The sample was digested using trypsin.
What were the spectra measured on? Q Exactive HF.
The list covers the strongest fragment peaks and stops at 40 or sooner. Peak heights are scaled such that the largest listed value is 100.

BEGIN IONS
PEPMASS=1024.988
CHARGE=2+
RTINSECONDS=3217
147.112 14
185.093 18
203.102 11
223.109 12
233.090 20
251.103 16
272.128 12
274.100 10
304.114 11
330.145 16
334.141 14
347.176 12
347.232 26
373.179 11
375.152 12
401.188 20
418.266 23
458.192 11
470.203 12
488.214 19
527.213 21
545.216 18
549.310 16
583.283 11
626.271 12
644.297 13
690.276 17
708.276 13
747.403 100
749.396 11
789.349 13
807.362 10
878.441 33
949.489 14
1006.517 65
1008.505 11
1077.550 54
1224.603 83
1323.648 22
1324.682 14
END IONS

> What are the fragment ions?
- y1 +K, 147.112
- y3 +SI, 347.232
- y4 +A, 418.266
- y5 +M, 549.310
- y7 +PT, 747.403
- y8 +M, 878.441
- y9 +A, 949.489
- y10 +G, 1006.517
- y11 +A, 1077.550
- y12 +F, 1224.603
- b2 +YS, 251.103
- b2-H2O, 233.090
- b3-H2O, 334.141
- b7-H2O, 708.276
- b8-H2O, 807.362
- a2, 223.109
- int(TT-H2O), 185.093
- int(TT), 203.102
- int(TSD), 304.114
- int(TSDA), 375.152
- int(AMPT), 401.188
- int(PTMAS), 488.214

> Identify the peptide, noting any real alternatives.
YSTTSDAVFAGAMPTMASIK
Reliability: 0.99

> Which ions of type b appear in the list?
b2.

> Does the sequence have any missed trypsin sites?
No site was missed.

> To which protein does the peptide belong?
Probable C-mannosyltransferase DPY19L2 (DPY19L2, Q6NUT2), residues 629 to 648.